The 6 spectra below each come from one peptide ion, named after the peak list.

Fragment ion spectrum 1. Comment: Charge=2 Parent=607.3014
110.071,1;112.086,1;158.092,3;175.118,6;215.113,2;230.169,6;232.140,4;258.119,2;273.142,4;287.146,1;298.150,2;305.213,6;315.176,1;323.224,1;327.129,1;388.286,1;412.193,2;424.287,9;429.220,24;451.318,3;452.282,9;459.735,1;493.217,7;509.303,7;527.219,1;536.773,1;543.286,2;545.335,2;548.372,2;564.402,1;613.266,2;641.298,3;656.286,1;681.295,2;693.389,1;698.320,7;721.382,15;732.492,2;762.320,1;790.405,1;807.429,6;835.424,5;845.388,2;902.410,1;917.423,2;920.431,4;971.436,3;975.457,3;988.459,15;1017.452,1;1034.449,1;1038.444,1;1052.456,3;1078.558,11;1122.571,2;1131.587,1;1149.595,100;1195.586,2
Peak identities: 112.086: R-NH3 immonium; 158.092: y(1)-NH3; 175.118: y(1); 215.113: y(2)-NH3; 232.140: y(2); 305.213: cleaved tag; 315.176: y(3)-CH4SO; 327.129: internal-PDN; 424.287: a(1); 429.220: y(4)-CH4SO; 452.282: b(1); 493.217: y(4); 509.303: b(2); 641.298: y(6)-CH4SO; 693.389: a(4); 698.320: y(7)-CH4SO; 721.382: b(4); 762.320: y(7); 807.429: a(5); 835.424: b(5)
Sequences that fit:
1. [TMTpro]-FGPDNM[Oxidation]GR - 99%
Molecular formula: C45[13C]7H81N13[15N]2O16S
Matched intensity: 38%
Protein match: A-kinase anchor protein 8 (Akap8, Q9DBR0)
Organism: Mus musculus
Observed mass: 1212.588 Da

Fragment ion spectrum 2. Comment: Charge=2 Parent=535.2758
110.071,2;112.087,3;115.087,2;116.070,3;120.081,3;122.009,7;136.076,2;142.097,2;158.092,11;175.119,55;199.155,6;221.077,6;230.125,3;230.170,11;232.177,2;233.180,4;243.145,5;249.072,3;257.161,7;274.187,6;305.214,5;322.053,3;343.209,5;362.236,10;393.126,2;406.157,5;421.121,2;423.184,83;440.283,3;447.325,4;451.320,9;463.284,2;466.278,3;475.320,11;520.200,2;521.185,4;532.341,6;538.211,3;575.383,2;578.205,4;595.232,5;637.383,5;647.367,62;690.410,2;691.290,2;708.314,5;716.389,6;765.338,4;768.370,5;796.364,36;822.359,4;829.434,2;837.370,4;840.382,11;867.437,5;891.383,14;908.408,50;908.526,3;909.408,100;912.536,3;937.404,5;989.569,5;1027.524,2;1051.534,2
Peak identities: 112.087: R-NH3 immonium; 158.092: y(1)-NH3; 175.119: y(1); 221.077: internal-C[+45.9877]V-CO; 249.072: internal-C[+45.9877]V; 257.161: y(2)-NH3; 274.187: y(2); 305.214: cleaved tag; 322.053: internal-GDC[+45.9877]; 362.236: b(1); 406.157: y(3)-NH3; 421.121: internal-GDC[+45.9877]V; 423.184: y(3); 447.325: a(2); 475.320: b(2); 520.200: y(4)-H2O; 521.185: y(4)-NH3; 532.341: b(3); 538.211: y(4); 578.205: y(5)-NH3; 595.232: y(5); 647.367: b(4); 691.290: y(6)-NH3; 708.314: y(6); 768.370: a(5); 796.364: b(5)
Sequences that fit:
1. [+304.2071]-GIGDC[+45.9877]VR - 90%
Protein match: Tricarboxylate transport protein, mitochondrial (Slc25a1, Q8JZU2)
Organism: Mus musculus
Observed mass: 1068.537 Da

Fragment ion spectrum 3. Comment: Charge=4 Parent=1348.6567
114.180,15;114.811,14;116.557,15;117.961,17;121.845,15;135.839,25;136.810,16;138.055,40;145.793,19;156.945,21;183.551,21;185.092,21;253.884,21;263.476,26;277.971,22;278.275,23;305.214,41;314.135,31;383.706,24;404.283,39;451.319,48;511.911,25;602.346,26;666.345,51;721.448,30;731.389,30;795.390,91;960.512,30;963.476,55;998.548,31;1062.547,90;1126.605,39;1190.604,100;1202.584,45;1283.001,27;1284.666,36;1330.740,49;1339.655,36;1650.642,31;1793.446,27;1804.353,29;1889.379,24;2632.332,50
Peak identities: 305.214: cleaved tag; 314.135: internal-PSE; 404.283: b(1); 451.319: y(1); 602.346: b(3)-CH4SO; 666.345: b(3); 721.448: y(8) 2+; 731.389: b(4)-CH4SO; 795.390: b(4); 960.512: y(18) 3+; 963.476: b(6); 998.548: b(7)-CH4SO; 1062.547: b(7); 1126.605: b(8)-CH4SO; 1190.604: b(8); 1202.584: y(24) 3+
Sequences that fit:
1. [+304.2071]-VM[+15.9949]DEPAVQPSEPVSPSC[+45.9877]DYDTETDEAK[+304.2071]EDDAK[+304.2071]ESLSAK[+304.2071] - 90%
Protein match: Diacylglycerol kinase eta (Dgkh, D3YXJ0)
Organism: Mus musculus
Observed mass: 5390.598 Da

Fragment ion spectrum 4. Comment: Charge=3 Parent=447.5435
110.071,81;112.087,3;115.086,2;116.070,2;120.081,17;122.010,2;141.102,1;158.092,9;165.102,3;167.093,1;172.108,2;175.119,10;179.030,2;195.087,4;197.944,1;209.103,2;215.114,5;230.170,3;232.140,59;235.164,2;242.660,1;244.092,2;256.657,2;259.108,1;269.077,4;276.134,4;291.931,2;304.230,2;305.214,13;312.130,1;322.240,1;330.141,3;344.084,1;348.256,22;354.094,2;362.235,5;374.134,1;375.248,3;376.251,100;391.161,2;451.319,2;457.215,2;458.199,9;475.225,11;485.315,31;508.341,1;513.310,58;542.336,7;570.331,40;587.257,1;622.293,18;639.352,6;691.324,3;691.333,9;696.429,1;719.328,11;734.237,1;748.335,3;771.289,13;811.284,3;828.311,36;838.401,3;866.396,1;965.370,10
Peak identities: 110.071: H immonium; 112.087: R-NH3 immonium; 120.081: F immonium; 158.092: y(1)-NH3; 167.093: internal-HG-CO; 175.119: y(1); 195.087: internal-HG; 215.114: y(2)-NH3; 232.140: y(2); 244.092: internal-QD; 276.134: internal-FQ; 305.214: cleaved tag; 330.141: y(3)-NH3; 344.084: internal-HGC[+45.9877]; 348.256: a(1); 354.094: internal-GC[+45.9877]F; 376.251: b(1); 391.161: internal-FQD; 457.215: y(4)-H2O; 458.199: y(4)-NH3; 475.225: y(4); 485.315: a(2); 513.310: b(2); 542.336: a(3); 570.331: b(3); 622.293: y(5); 691.333: a(4); 719.328: b(4); 771.289: y(6); 811.284: y(7)-NH3; 828.311: y(7); 838.401: a(5); 866.396: b(5); 965.370: y(8)
Sequences that fit:
1. [+304.2071]-AHGC[+45.9877]FQDGR - 90%
Protein match: Probable E3 ubiquitin-protein ligase IRF2BPL (Irf2bpl, Q8K3X4)
Organism: Mus musculus
Observed mass: 1339.609 Da

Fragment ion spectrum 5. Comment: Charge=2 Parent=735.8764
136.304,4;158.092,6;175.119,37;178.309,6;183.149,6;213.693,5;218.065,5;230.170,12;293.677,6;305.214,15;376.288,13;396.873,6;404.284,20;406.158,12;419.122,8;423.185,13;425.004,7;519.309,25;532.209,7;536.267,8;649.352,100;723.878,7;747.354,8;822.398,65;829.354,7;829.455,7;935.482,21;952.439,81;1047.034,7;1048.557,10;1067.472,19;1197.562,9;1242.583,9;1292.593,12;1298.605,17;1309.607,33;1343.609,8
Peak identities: 158.092: y(1)-NH3; 175.119: y(1); 305.214: cleaved tag; 376.288: a(1); 404.284: b(1); 406.158: y(3)-NH3; 419.122: internal-DGMD; 423.185: y(3); 519.309: b(2); 536.267: y(4); 649.352: y(5); 747.354: y(6)-NH3; 822.398: b(5); 935.482: b(6); 952.439: y(8); 1048.557: b(7); 1067.472: y(9); 1197.562: b(8)
Sequences that fit:
1. [+304.2071]-VDGMDILC[+45.9877]VR - 90%
Protein match: Pyruvate dehydrogenase E1 component subunit alpha, somatic form, mitochondrial (Pdha1, P35486)
Organism: Mus musculus
Observed mass: 1469.738 Da

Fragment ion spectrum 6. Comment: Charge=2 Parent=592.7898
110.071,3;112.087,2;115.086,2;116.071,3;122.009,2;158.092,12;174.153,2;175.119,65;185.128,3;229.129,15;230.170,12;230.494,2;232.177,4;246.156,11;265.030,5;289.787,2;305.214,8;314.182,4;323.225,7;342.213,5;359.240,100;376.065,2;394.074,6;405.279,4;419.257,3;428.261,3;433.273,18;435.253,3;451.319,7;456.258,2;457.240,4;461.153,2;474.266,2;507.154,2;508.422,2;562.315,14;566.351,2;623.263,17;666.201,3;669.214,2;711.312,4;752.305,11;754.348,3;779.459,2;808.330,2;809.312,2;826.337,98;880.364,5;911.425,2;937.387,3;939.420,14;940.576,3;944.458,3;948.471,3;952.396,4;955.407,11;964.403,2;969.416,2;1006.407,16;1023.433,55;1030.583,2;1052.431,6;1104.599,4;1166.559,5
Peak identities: 112.087: R-NH3 immonium; 158.092: y(1)-NH3; 175.119: y(1); 185.128: internal-IA; 229.129: y(2)-NH3; 246.156: y(2); 265.030: internal-C[+45.9877]D; 305.214: cleaved tag; 342.213: y(3)-NH3; 359.240: y(3); 376.065: internal-EC[+45.9877]D-H2O; 394.074: internal-EC[+45.9877]D; 405.279: a(1); 433.273: b(1); 456.258: y(4)-H2O; 457.240: y(4)-NH3; 474.266: y(4); 507.154: internal-EC[+45.9877]DI; 562.315: b(2); 623.263: y(5); 711.312: b(3); 752.305: y(6); 808.330: b(4)-H2O; 809.312: b(4)-NH3; 826.337: b(4); 911.425: a(5); 939.420: b(5)
Sequences that fit:
1. [+304.2071]-QEC[+45.9877]DIAR - 90%
Protein match: Junctophilin-1 (Jph1, Q9ET80)
Organism: Mus musculus
Observed mass: 1183.565 Da

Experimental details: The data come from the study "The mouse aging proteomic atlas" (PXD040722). Source species: Mus musculus. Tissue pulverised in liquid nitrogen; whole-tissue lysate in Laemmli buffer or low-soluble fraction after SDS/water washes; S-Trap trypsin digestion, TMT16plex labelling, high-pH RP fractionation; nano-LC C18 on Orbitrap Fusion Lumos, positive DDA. Digestion protease: trypsin. Mass spectrometer used: Orbitrap Fusion Lumos.